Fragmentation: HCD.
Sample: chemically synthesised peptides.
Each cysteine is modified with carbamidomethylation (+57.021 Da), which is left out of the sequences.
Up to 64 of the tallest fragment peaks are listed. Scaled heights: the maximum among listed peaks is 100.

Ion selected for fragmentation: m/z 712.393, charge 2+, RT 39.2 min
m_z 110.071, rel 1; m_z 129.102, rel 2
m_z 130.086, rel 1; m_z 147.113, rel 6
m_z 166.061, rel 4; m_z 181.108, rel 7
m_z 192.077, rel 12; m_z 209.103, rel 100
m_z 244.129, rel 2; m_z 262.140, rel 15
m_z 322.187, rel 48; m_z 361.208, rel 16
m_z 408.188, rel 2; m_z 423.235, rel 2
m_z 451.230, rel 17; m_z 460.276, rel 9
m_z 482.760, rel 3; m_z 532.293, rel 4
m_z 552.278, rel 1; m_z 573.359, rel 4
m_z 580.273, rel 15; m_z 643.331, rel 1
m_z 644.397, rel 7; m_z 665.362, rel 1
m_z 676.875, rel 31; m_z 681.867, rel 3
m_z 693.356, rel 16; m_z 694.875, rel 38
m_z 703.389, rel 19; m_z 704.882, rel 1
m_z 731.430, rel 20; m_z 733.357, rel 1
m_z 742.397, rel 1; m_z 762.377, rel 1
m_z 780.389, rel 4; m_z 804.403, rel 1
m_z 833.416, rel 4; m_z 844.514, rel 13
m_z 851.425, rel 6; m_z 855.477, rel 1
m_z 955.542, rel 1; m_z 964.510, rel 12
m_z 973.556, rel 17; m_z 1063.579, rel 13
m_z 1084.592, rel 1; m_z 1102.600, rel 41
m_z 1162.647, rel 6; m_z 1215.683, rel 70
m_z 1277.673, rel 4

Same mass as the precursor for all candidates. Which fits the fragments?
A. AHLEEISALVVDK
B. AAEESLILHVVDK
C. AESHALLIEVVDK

The answer is A. Matched b and y ions by option: 25 for A, 11 for B and 11 for C.

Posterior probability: 0.99
Peaks accounted for: 110.071 -> imm(H); 129.102 -> y1-H2O; 130.086 -> y1-NH3; 147.113 -> y1; 181.108 -> a2; 209.103 -> b2; 244.129 -> y2-H2O; 262.140 -> y2; 322.187 -> b3; 361.208 -> y3; 423.235 -> a4; 451.230 -> b4; 460.276 -> y4; 482.760 -> b9^2; 532.293 -> b10^2; 552.278 -> a5; 573.359 -> y5; 580.273 -> b5; 644.397 -> y6; 665.362 -> a6; 676.875 -> y12^2; 693.356 -> b6; 703.389 -> p-H2O^2; 731.430 -> y7; 762.377 -> b7-H2O; 780.389 -> b7; 833.416 -> b8-H2O; 844.514 -> y8; 851.425 -> b8; 955.542 -> y9-H2O; 964.510 -> b9; 973.556 -> y9; 1063.579 -> b10; 1084.592 -> y10-H2O; 1102.600 -> y10; 1162.647 -> b11; 1215.683 -> y11; 1277.673 -> b12